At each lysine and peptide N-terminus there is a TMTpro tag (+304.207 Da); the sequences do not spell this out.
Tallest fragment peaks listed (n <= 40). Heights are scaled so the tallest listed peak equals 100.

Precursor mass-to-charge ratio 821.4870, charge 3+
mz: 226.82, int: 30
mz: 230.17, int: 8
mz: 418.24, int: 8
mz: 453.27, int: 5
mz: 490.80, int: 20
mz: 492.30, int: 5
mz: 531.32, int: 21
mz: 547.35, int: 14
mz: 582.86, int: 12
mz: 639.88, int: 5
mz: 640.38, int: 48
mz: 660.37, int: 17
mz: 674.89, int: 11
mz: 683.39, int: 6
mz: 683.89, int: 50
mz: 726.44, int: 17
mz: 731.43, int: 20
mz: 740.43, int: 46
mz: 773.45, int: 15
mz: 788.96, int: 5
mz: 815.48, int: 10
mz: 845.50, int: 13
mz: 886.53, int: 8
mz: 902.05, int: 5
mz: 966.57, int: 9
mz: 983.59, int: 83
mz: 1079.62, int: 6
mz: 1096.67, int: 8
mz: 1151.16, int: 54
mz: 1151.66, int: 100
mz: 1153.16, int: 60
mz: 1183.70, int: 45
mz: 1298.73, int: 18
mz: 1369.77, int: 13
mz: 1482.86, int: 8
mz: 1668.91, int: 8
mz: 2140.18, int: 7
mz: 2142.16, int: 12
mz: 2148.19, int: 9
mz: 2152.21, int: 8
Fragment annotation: 418.24 y4; 453.27 int PLIE; 490.80 b4²⁺; 492.30 y9²⁺; 531.32 y5; 547.35 b5²⁺; 582.86 b6²⁺; 640.38 b7²⁺; 660.37 y6; 674.89 b8-H2O²⁺; 683.89 b8²⁺; 731.43 b9-H2O²⁺; 740.43 b9²⁺; 773.45 y7; 788.96 b10²⁺; 815.48 precursor-H2O³⁺; 845.50 b11²⁺; 886.53 y8; 902.05 b12²⁺; 966.57 b13²⁺; 983.59 y9; 1096.67 y10; 1183.70 y11; 1298.73 y12; 1369.77 y13; 1482.86 y14; 1668.91 y16
Best hit: GKGELADSLPLIEIGSVR (confidence 99%)
Calculated monoisotopic mass: 2461.4401 Da
Error: -0.4 ppm
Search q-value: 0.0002
From protein: Translocation and assembly module TamB C-terminal domain-containing protein (Bd2494, Q6MKB2)
Species: Bdellovibrio bacteriovorus
Precursor neutral mass: 2461.439 Da

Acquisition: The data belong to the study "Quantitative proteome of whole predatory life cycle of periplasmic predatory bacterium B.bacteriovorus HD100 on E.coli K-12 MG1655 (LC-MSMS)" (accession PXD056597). Sample species: Bdellovibrio bacteriovorus HD100. The sample: strain: HD100 and K-12 MG1655; material: cell pellet; genotype: wild type; medium: Ca/HEPES buffer. Digestion: trypsin. Mass spectrometer used: Orbitrap Fusion Lumos.